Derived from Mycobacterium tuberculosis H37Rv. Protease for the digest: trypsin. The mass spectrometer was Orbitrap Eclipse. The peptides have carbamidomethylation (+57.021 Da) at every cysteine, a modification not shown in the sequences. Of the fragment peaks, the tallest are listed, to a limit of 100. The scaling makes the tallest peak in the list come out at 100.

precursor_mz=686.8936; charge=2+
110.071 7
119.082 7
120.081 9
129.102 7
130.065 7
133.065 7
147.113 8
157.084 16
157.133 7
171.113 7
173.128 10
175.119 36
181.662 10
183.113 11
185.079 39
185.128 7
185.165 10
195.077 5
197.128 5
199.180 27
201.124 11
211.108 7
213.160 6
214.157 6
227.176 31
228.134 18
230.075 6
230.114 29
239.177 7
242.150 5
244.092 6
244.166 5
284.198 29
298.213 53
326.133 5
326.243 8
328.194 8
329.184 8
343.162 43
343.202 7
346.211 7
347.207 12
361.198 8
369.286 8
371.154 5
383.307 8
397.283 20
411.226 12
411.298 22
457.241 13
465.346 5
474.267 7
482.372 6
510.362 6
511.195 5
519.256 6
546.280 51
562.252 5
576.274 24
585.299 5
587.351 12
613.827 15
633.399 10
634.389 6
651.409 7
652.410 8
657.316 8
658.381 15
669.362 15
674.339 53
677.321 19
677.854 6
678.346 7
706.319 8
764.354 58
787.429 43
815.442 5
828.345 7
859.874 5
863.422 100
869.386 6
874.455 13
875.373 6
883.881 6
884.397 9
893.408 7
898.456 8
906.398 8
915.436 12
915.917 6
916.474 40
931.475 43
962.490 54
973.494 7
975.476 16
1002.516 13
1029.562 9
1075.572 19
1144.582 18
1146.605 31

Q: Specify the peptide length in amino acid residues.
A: 14 residues.

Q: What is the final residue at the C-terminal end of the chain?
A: Arginine [R].

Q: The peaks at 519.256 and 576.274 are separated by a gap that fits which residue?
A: The match is glycine (G): gap 57.018, residue mass 57.021.

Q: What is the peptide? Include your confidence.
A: LLALVVSTGGDATR
Estimated confidence: firm

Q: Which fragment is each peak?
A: 863.42 is y9, 764.35 is y8, 962.49 is y10, 298.21 is b3, 175.12 is y1, 227.18 is b2, 1146.61 is y12, 284.20 is int ALV, 199.18 is a2, 576.27 is y6, 411.30 is b4, 397.28 is int LALV, 1075.57 is y11, 677.32 is y7, 347.21 is y3, 244.09 is int GDA, 230.08 is int GGD, 519.26 is y5, 482.37 is a5, 510.36 is b5
Apparently also in the isolation window: LNDLEEALQQAK (2+), giving 147.11 is y1, 228.13 is b2, 343.16 is b3, 346.21 is y3, 474.27 is y4, 587.35 is y5, 787.43 is y7, 898.46 is b8, 916.47 is y8, 1029.56 is y9, 1144.58 is y10